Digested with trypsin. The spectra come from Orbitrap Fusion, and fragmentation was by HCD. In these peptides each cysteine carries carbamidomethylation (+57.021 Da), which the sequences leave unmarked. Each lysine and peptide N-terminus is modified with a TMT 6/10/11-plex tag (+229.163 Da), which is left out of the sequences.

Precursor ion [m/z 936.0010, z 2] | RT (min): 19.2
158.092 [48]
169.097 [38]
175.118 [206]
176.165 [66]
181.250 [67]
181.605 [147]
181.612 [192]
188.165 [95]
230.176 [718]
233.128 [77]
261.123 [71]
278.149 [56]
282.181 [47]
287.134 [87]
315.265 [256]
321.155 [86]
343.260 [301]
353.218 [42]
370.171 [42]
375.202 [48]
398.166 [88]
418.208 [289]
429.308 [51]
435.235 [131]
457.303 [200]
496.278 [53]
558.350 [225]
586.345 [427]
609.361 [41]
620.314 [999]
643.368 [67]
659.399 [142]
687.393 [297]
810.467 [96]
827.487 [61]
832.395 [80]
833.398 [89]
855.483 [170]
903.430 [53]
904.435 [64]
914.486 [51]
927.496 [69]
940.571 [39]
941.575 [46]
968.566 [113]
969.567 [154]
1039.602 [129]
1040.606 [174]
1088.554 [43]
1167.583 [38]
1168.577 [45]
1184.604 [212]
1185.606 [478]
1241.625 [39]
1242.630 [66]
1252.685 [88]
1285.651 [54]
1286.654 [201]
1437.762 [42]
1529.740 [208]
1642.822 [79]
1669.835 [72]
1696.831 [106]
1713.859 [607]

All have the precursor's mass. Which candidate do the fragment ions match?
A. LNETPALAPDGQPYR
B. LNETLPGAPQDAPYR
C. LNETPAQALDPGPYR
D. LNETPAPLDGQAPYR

Candidate A.

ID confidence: 99%
Labelled peaks: 620.314 -> y5; 586.345 -> b3; 343.260 -> b1; 687.393 -> b4; 418.208 -> y3-NH3; 315.265 -> a1; 558.350 -> a3; 1184.604 -> y11; 175.118 -> y1; 457.303 -> b2; 855.483 -> b6; 435.235 -> y3; 1039.602 -> b8; 968.566 -> b7; 398.166 -> internal PDGQ; 321.155 -> y2-NH3; 832.395 -> y7; 233.128 -> internal PY-CO; 261.123 -> internal PY; 927.496 -> precursor-NH3++; 827.487 -> a6; 1285.651 -> y12; 903.430 -> y8; 429.308 -> a2; 158.092 -> y1-NH3; 282.181 -> internal PAL; 941.575 -> a7 M+1; 1168.577 -> y11-NH3 M+1; 353.218 -> internal PALA; 940.571 -> a7; 169.097 -> internal PA; 1167.583 -> y11-NH3